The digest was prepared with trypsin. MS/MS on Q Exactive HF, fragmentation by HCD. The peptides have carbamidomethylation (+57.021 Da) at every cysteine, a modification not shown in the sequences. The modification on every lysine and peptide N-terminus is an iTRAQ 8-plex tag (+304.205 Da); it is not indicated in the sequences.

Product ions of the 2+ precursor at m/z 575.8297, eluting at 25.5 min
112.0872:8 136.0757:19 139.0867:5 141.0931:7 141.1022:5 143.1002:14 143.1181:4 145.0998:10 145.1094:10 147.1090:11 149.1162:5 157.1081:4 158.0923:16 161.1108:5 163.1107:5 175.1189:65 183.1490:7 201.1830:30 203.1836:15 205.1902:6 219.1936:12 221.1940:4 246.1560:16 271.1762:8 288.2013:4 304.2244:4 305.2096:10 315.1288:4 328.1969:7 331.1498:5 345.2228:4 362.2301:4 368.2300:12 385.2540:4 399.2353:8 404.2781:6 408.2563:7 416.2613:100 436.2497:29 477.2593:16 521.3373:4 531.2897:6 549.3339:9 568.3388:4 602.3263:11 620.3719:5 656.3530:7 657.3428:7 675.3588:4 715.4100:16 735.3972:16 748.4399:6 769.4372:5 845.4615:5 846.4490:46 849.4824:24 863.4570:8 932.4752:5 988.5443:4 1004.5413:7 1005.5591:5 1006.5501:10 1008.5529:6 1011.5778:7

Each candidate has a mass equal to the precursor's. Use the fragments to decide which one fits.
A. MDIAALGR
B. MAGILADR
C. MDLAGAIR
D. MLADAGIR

D = MLADAGIR.

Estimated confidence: firm, 99%
Interpreted peaks:
  175.1189 y1 +R
  288.2013 y2 +I
  345.2228 y3 +G
  416.2613 y4 +A
  531.2897 y5 +D
  602.3263 y6 +A
  715.4100 y7 +L
  436.2497 b1 +M
  549.3339 b2 +L
  620.3719 b3 +A
  735.3972 b4 +D
  863.4570 b6 +AG
  157.1081 y1-H2O
  158.0923 y1-NH3
  271.1762 y2-NH3
  328.1969 y3-NH3
  399.2353 y4-NH3
  408.2563 a1
  521.3373 a2
  315.1288 int. ADAG
  112.0872 imm R-NH3
  305.2096 tag ion